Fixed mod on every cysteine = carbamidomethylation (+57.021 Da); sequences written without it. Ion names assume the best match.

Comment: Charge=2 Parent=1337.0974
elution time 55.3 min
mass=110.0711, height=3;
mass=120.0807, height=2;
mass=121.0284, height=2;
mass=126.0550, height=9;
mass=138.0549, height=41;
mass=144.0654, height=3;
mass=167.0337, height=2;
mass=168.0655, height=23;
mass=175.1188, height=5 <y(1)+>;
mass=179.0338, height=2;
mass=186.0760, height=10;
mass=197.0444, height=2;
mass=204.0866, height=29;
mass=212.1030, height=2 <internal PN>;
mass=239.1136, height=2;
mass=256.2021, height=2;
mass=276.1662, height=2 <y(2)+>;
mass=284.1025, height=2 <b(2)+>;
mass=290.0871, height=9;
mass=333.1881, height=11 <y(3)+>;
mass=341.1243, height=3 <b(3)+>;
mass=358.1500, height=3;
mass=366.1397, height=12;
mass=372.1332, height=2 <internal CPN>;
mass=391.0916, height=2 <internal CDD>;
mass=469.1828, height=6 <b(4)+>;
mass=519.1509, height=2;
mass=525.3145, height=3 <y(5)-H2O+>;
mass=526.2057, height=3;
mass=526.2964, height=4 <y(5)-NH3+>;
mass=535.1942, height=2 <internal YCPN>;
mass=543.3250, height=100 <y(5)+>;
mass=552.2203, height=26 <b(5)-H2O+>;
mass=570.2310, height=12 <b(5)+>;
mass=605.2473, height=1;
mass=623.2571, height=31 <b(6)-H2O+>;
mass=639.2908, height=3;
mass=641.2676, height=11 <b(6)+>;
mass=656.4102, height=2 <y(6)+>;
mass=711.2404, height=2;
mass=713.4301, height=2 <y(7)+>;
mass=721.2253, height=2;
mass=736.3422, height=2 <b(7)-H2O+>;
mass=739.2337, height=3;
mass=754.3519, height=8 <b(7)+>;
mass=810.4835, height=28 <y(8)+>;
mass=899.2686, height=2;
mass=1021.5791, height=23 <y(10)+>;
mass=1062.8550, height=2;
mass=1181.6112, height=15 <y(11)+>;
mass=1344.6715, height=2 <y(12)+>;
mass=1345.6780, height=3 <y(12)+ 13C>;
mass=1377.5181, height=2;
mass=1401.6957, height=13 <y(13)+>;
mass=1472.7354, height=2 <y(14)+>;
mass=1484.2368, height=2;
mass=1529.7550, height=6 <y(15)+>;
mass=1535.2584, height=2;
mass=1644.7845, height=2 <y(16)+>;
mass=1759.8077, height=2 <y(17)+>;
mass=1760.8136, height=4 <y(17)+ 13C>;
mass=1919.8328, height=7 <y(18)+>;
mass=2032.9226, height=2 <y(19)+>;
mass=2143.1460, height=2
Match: WD[Dehydrated]GQTAICDDGAGYCPNPGIPIGTR (confidence 0.85)
Elemental formula: C114H169N33O38S2 | Monoisotopic mass: 2672.1748 Da | Mass error: +2.0 ppm | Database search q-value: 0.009 | Precursor neutral mass: 2672.180 Da

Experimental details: This sample is of Mus musculus origin. The sample: material: blood plasma. For digestion, trypsin was used. These are HCD spectra.